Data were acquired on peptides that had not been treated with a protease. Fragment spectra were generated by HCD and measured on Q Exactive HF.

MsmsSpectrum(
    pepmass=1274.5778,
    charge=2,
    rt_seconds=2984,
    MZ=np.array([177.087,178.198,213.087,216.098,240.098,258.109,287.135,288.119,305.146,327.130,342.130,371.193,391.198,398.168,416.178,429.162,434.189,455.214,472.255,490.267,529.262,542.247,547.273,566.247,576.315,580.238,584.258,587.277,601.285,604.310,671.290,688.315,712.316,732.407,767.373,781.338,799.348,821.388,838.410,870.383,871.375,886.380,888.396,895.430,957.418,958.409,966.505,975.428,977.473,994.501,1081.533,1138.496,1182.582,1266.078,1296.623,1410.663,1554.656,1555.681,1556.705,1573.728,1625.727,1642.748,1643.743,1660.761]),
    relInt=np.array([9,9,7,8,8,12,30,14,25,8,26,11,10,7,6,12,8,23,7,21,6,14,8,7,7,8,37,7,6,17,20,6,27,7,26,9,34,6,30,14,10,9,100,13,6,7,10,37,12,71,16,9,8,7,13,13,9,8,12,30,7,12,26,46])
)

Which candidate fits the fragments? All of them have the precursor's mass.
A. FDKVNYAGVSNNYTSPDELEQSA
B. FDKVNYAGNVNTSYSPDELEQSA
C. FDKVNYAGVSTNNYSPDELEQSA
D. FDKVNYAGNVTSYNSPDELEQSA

Pick C, FDKVNYAGVSTNNYSPDELEQSA. b and y ions that find a matching peak: 17 for A, 16 for B, 21 for C and 15 for D.

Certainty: secure
Ion assignments: 888.396 y8; 994.501 b9; 1660.761 b15; 975.428 y9; 584.258 int. PDELE; 1573.728 b14; 287.135 y3-H2O; 838.410 b7; 712.316 int. PDELEQ; 342.130 int. PDE; 767.373 b6; 1643.743 b15-NH3; 305.146 y3; 455.214 int. PDEL; 490.267 b4; 604.310 b5; 1081.533 b10; 288.119 y3-NH3; 870.383 y8-H2O; 895.430 b8; 1410.663 b13; 1296.623 b12; 1556.705 b14-NH3; 429.162 int. SPDE; 977.473 b9-NH3; 1642.748 b15-H2O; 258.109 int. EQ; 371.193 int. LEQ; 871.375 y8-NH3; 391.198 b3; 966.505 a9; 177.087 y2; 1554.656 y14; 1138.496 y10; 240.098 int. EQ-H2O; 1182.582 b11; 216.098 int. TN; 547.273 y5; 434.189 y4; 213.087 int. PD; 472.255 b4-H2O; 958.409 y9-NH3; 576.315 a5; 587.277 b5-NH3; 821.388 b7-NH3; 416.178 y4-H2O; 957.418 y9-H2O; 529.262 y5-H2O